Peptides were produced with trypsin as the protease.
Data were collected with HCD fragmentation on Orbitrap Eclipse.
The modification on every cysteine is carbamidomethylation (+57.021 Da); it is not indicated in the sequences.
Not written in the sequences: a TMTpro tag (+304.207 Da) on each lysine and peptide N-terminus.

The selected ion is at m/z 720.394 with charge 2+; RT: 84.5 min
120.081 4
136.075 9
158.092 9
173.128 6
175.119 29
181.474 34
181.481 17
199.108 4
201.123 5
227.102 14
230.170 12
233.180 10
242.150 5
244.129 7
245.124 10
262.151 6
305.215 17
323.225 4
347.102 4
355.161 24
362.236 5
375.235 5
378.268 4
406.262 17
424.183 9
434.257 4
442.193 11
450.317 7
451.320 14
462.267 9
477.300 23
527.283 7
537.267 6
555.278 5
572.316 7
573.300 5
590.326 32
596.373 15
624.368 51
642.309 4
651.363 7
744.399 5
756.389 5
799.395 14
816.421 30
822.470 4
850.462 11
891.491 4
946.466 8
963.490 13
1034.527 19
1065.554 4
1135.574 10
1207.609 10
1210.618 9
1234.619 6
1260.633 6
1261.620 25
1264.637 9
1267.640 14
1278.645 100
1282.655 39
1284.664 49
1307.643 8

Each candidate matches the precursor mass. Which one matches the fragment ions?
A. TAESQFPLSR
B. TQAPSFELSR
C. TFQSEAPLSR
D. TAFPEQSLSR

Candidate D: TAFPEQSLSR.

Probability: 0.99
Peak assignments:
175.119  y1
262.151  y2
375.235  y3
462.267  y4
590.326  y5
816.421  y7
963.490  y8
1034.527  y9
406.262  b1
477.300  b2
624.368  b3
850.462  b5
1065.554  b7
158.092  y1-NH3
245.124  y2-NH3
572.316  y5-H2O
573.300  y5-NH3
799.395  y7-NH3
946.466  y8-NH3
378.268  a1
596.373  a3
822.470  a5
355.161  internal-PEQ
442.193  internal-PEQS
555.278  internal-PEQSL
642.309  internal-PEQSLS
120.081  imm. F
305.215  cleaved tag